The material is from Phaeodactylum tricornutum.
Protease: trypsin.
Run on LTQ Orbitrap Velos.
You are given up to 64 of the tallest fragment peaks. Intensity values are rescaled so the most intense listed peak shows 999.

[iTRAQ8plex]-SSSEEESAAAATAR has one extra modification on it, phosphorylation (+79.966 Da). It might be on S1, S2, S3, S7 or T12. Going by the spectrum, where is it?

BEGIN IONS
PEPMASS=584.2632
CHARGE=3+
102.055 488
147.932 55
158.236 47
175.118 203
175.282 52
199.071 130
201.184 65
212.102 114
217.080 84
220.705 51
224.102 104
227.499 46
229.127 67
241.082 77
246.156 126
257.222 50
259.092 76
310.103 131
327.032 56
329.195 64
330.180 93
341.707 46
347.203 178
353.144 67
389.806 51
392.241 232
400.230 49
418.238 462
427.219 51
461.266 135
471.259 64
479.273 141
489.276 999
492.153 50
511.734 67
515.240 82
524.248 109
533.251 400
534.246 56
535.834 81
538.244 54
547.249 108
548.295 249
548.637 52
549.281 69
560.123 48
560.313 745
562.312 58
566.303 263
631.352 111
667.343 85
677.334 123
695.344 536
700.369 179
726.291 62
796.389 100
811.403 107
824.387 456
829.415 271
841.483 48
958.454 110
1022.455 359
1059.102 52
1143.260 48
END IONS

Modification site S7, peptide [iTRAQ8plex]-SSSEEES[Phospho]AAAATAR. The evidence from b3 at 566.303, b4 at 695.344 and b5 at 824.387 fits S7 and not S3. b3 at 566.303, b4 at 695.344 and b5 at 824.387: consistent with S7, not with S2. Judged by y4 at 418.238, y5 at 489.276 and y6 at 560.313, the fit is to S7 and not to T12.

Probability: 0.99
Fragment assignments: 489.276 -> y5 | 560.313 -> y6 | 695.344 -> b4 | 102.055 -> E immonium | 418.238 -> y4 | 824.387 -> b5 | 1022.455 -> b7-H3PO4 | 829.415 -> y9-H3PO4 | 566.303 -> b3 | 548.295 -> b3-H2O | 392.241 -> b1 | 175.118 -> y1 | 700.369 -> y8-H3PO4 | 347.203 -> y3 | 479.273 -> b2 | 461.266 -> b2-H2O | 199.071 -> SE-H2O internal | 246.156 -> y2 | 677.334 -> b4-H2O | 631.352 -> y7 | 958.454 -> y10-H3PO4 | 796.389 -> a5 | 330.180 -> y3-NH3 | 217.080 -> SE internal | 241.082 -> EE-H2O internal | 259.092 -> EE internal | 229.127 -> y2-NH3 | 471.259 -> y5-H2O | 329.195 -> y3-H2O | 400.230 -> y4-H2O